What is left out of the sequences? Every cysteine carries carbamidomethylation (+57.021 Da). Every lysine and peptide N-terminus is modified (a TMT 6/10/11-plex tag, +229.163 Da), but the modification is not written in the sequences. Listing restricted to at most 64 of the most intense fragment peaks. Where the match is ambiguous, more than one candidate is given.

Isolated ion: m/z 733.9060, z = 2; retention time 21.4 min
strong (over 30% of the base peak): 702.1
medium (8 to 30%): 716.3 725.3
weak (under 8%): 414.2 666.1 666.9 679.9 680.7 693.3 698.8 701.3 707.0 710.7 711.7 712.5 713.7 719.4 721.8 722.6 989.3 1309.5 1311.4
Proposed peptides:
  ALSM[+15.9949]NSGNAK (uncertain)
Measured neutral mass: 1465.797 Da
Fragment ions: nothing assigned

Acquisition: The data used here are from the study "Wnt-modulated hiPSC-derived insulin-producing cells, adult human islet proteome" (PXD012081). The sample is from Homo sapiens. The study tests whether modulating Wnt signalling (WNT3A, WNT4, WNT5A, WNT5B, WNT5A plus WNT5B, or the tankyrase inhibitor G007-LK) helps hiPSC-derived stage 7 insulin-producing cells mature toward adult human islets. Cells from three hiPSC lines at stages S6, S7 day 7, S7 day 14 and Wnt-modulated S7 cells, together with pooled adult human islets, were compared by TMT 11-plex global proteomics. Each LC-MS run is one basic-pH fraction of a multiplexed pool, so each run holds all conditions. The sample: run type: fraction series; material: hiPSC-derived pancreatic endocrine cells and adult pancreatic islets (mixed in TMT pool); extract: basic pH reversed-phase peptide fraction. The proteins were cleaved with trypsin. The mass spectrometer used was Orbitrap Fusion, with CID as the fragmentation method. Fragment tolerance: 0.5 m/z.